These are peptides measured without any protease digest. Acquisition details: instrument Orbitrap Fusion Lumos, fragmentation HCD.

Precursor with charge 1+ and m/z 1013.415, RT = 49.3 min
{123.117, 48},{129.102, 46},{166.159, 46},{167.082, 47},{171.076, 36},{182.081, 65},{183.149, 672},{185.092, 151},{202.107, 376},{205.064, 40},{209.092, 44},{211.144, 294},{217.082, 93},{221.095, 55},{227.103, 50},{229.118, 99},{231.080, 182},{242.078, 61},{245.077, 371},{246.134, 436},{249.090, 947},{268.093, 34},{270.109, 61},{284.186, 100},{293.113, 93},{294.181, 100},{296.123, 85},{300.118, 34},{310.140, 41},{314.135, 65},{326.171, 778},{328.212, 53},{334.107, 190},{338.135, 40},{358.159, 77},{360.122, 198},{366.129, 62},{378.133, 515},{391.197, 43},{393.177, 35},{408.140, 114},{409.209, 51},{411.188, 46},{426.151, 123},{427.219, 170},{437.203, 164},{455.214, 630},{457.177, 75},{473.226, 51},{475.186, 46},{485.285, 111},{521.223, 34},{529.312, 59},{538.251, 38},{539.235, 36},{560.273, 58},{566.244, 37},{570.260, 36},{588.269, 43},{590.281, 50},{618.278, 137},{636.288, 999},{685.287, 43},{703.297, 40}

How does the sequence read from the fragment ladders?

The 1+ precursor at m/z 1013.415 corresponds to a neutral mass of 1012.408 Da.

y series, C-terminal residue first, counted from water plus a proton (19.018):
y1 182.081: +163.063 = Y
y3 426.151: +244.070 = a gap that could be D + E, or M(+15.99) + P
y4 539.235: +113.084 = L/I
y5 636.288: +97.053 = P
Beyond the last y ion, up to the whole peptide (MH+): 377.13 = a gap, not read here

b series (read from the N-terminus; start 1.007, a proton):
b2 249.090: +248.083 = a gap that could be M(+15.99) + T
b3 378.133: +129.043 = E
b4 475.186: +97.053 = P
b5 588.269: +113.083 = L/I
b6 703.297: +115.028 = D
From the last b ion to the whole peptide (MH+ - H2O): 292.11 = a gap that could be E + Y

Joining the ladders at b 703.297 and y 182.081: 129.04 = E

Combined: [248.083 Da]EPLDEY. These steps give only the mass of each gap. L stands for leucine or isoleucine, which have the same mass.

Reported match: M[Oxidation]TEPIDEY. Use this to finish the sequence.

- M[Oxidation]T: calculated 248.083, observed 248.083
Calculated mass 1012.406 Da; observed 1012.408 Da.

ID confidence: very high, 99%
Identified fragments: 636.288 (y5); 249.090 (b2); 326.171 (internal-PID); 455.214 (internal-EPID); 378.133 (b3); 185.092 (b2-CH4SO); 618.278 (y5-H2O); 426.151 (y3); 408.140 (y3-H2O); 293.113 (y2-H2O); 358.159 (internal-IDE); 457.177 (b4-H2O); 182.081 (y1); 314.135 (b3-CH4SO); 560.273 (a5); 221.095 (a2); 475.186 (b4); 411.188 (b4-CH4SO); 685.287 (b6-H2O); 588.269 (b5); 703.297 (b6); 570.260 (b5-H2O); 539.235 (y4); 521.223 (y4-H2O)